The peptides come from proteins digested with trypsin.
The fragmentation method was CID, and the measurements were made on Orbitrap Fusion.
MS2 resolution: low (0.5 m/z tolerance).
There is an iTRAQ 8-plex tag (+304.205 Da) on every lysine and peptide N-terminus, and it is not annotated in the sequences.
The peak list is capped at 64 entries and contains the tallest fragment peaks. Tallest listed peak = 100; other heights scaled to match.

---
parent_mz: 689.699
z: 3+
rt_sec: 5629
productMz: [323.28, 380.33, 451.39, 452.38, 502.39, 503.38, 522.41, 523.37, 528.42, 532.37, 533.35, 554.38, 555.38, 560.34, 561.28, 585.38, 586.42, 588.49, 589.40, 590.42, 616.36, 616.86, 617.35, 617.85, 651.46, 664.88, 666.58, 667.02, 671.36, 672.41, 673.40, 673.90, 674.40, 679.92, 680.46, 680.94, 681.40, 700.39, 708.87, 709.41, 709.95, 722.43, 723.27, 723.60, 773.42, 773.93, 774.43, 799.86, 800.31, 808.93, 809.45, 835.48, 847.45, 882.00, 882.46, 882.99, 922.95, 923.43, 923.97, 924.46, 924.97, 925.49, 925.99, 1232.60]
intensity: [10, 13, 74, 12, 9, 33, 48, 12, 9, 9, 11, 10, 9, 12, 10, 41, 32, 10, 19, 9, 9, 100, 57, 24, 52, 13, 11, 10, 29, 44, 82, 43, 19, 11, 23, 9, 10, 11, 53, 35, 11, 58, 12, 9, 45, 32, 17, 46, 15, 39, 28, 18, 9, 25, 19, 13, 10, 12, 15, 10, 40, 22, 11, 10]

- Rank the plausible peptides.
  DDPSQSANLLAEAK
Estimated confidence: 0.90

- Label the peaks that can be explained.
  y1 at 451.39 | y2 at 522.41 | y3 at 651.46 | y4 at 722.43 | y5 at 835.48 | b5 at 847.45 | b7 2+ at 503.38 | b8 2+ at 560.34 | b9 at 1232.60 | b9 2+ at 616.86 | b10 2+ at 673.40 | b11 2+ at 708.87 | b12 2+ at 773.42 | b13 2+ at 808.93 | b13-H2O 2+ at 799.86 | y1 13C at 452.38 | y2 13C at 523.37 | y4 13C at 723.27